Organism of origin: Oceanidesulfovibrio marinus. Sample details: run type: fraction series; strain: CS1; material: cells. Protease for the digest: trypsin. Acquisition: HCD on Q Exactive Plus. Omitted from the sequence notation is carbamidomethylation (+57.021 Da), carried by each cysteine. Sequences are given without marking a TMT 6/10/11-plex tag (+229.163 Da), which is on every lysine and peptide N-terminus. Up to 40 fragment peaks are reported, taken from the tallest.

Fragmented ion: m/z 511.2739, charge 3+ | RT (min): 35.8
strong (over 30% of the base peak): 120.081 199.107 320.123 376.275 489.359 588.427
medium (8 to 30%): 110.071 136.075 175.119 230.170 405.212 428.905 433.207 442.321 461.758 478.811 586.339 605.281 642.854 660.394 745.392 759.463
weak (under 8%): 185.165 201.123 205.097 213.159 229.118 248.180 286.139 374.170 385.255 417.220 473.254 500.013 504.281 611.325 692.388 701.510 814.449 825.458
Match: DQLVELGMGANR
P(correct): 90%
Formula: C61[13C]4H111N18[15N]O21S | Theoretical neutral mass: 1530.8027 Da | Precursor error: -1.9 ppm | Share of listed intensity explained: 10% | Organism: Oceanidesulfovibrio marinus
Marked peaks: [(175.12, "y1+"), (230.17, "whole tag"), (417.22, "y4+"), (473.25, "b2+"), (586.34, "b3+"), (605.28, "y6+"), (814.45, "b5+")]